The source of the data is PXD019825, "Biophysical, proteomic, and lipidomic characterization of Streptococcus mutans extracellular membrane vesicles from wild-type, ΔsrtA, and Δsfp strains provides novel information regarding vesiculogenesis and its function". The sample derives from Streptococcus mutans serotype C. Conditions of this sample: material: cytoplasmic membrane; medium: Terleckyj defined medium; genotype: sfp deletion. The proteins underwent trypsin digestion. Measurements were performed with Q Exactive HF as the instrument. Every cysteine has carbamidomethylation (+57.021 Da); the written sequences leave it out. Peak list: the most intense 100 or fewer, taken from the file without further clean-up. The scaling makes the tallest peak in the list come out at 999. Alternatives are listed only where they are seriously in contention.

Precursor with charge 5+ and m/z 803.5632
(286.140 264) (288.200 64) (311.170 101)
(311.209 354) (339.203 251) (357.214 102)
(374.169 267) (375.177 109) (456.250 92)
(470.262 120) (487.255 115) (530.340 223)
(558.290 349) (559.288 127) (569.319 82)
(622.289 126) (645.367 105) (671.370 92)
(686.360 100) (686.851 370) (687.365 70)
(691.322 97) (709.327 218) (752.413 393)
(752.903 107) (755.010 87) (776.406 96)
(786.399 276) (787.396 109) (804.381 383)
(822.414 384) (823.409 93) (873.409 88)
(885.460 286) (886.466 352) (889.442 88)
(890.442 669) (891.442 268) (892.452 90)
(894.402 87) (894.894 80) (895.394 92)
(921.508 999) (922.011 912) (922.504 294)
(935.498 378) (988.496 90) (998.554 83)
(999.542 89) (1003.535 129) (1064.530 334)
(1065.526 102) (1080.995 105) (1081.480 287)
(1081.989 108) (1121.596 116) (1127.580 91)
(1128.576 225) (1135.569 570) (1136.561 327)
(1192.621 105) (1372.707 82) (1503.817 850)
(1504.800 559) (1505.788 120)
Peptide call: AANDHLSILEAWSDNDTPYLHDDGDNMINMDNKLR
Probability correct: 0.90
Mods: none; Elemental formula: C169H257N49O61S2; Theoretical neutral mass: 4012.7956 Da; Error: -4.0 ppm; Matched intensity: 28%; Bonds covered: 14 of 34; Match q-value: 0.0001; Protein: Glucosyltransferase-I (gtfB, P08987); Taxon: Streptococcus mutans; Residues the ladder does not order: A1-L6, W12-T17, P18-L20, H21-M27, N32-K33, L34-R35
Identified fragments:
y_2	288.200
y_4	530.340
b_6	622.289
y_5	645.367
b_7-H2O	691.322
b_7	709.327
y_6	776.406
b_8	822.414
y_7-NH3	873.409
y_7	890.442
y_7 iso1	891.442
y_7 iso2	892.452
y_15 2+	894.402
b_9	935.498
y_8	1003.535
b_10	1064.530
b_10 iso1	1065.526
y_18 2+	1080.995
b_11	1135.569